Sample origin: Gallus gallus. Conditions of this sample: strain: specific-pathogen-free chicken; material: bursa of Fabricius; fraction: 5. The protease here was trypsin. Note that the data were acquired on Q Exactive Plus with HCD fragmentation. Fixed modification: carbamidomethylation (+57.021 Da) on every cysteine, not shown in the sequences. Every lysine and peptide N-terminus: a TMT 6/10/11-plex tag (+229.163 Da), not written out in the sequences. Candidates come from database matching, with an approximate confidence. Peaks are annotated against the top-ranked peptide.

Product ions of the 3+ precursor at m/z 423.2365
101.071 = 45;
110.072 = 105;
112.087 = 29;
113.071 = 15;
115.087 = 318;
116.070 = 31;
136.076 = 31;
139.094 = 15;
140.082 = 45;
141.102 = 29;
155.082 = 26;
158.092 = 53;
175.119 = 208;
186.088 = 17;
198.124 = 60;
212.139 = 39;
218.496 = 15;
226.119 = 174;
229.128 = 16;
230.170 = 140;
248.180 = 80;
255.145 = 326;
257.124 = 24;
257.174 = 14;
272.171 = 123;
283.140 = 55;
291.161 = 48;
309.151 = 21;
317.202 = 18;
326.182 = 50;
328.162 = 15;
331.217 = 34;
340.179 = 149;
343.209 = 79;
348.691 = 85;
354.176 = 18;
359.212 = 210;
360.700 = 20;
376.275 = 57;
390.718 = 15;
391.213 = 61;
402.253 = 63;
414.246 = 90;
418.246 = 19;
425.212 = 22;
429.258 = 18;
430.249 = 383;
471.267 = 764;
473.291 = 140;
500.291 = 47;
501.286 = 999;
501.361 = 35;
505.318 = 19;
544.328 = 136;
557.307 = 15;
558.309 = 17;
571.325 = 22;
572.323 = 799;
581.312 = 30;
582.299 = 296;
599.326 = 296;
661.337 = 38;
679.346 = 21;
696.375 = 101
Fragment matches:
| m/z | ion |
|---|---|
| 175.119 | y1 |
| 272.171 | y2 |
| 343.209 | y3 |
| 414.246 | y4 |
| 471.267 | y5 |
| 599.326 | y6 |
| 696.375 | y7 |
| 348.691 | y7++ |
| 359.212 | b1 |
| 430.249 | b2 |
| 501.286 | b3 |
| 572.323 | b4 |
| 158.092 | y1-NH3 |
| 255.145 | y2-NH3 |
| 326.182 | y3-NH3 |
| 582.299 | y6-NH3 |
| 679.346 | y7-NH3 |
| 340.179 | y7-NH3++ |
| 331.217 | a1 |
| 402.253 | a2 |
| 473.291 | a3 |
| 544.328 | a4 |
| 186.088 | int. QG |
| 198.124 | int. PQ-CO |
| 226.119 | int. PQ |
| 257.124 | int. QGA |
| 283.140 | int. PQG |
| 328.162 | int. QGAA |
| 354.176 | int. APQG |
| 425.212 | int. PQGAA |
| 101.071 | Q immonium |
| 112.087 | R-NH3 immonium |
| 230.170 | tag ion |
Leading candidate: EAAAPQGAAPR (confidence 99%)
Modified residues: only the fixed ones; Elemental formula: C51[13C]4H91N16[15N]O17; Calculated mass: 1266.6883 Da; Explained intensity: 82%; Bond coverage: 10 of 10; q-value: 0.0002; Observed mass: 1266.688 Da